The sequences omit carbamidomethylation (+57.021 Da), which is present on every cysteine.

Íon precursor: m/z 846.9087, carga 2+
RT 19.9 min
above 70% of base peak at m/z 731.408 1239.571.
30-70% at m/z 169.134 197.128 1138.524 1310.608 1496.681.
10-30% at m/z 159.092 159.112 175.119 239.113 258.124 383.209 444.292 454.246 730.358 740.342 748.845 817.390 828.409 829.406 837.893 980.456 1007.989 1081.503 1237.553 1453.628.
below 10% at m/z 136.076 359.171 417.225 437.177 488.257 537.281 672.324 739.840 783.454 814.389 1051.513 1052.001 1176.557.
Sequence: PVWATGTYSNQANQR, 0.99
Mods: none
Formula: C73H109N23O24
Calculated monoisotopic mass: 1691.8016 Da
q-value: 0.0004
Source protein: Bulb-type lectin domain-containing protein (LOC124849882, A0A8D3CTD7)
Protein positions: 90-104
Protein's organism: Scophthalmus maximus
Order not shown by the fragments: P1-V2, N10-Q11, N13-Q14
Marked peaks:
175.119: y1
417.225: y3
488.257: y4
730.358: y6
817.390: y7
980.456: y8
1081.503: y9
1138.524: y10
1239.571: y11
1310.608: y12
1496.681: y13
748.845: y13^2
197.128: b2
383.209: b3
454.246: b4
739.840: y13-H2O^2
537.281: b5-H2O
169.134: a2
258.124: internal WA
359.171: internal WAT
136.076: immonium Y
159.092: immonium W
740.342: y13-H2O^2 iso1

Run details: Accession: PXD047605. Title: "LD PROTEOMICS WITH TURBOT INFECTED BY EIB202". The sample is from Scophthalmus maximus. Sample details: material: liver lipid droplets; time: 48 hours post-injection; treatment: PBS injection (control). Digestion of the proteins employed trypsin. Spectra from Q Exactive HF, fragmentation method HCD.